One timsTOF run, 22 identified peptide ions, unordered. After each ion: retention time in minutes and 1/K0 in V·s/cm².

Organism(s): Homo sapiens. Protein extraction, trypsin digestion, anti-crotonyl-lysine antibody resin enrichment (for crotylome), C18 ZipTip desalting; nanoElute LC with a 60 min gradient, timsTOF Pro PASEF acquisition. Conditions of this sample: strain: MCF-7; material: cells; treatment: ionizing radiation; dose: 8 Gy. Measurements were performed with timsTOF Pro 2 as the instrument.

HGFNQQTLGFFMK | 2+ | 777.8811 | 44.6 min | 1.052
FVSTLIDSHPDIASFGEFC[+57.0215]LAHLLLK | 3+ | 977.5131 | 82.7 min | 1.169
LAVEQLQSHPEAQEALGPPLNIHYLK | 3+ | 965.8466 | 52.9 min | 1.123
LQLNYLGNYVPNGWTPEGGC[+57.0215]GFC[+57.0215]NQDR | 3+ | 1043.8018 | 72.7 min | 1.034
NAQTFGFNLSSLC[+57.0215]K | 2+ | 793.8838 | 55.6 min | 1.054
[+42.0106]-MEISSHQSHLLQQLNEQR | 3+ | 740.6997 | 40.9 min | 0.934
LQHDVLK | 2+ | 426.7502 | 2.2 min | 0.801
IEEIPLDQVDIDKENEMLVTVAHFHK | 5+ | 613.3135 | 66.8 min | 0.878
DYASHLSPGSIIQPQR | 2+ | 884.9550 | 35.2 min | 1.122
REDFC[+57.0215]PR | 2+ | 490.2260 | 1.2 min | 0.823
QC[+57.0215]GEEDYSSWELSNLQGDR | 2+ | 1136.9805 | 46.6 min | 1.217
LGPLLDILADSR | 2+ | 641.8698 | 71.8 min | 0.977
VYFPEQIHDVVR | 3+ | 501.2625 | 38.6 min | 0.820
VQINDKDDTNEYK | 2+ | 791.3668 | 7.0 min | 1.031
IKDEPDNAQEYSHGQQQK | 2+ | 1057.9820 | 5.5 min | 1.164
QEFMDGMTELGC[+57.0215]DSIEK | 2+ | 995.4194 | 52.3 min | 1.173
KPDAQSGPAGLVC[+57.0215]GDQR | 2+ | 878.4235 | 12.5 min | 1.071
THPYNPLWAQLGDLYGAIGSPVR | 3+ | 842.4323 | 79.3 min | 0.983
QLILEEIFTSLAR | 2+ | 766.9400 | 87.4 min | 1.036
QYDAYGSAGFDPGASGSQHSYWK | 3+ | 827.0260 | 34.7 min | 0.941
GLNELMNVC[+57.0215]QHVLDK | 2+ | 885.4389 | 48.9 min | 1.157
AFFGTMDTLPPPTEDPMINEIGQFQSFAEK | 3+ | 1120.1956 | 84.7 min | 1.099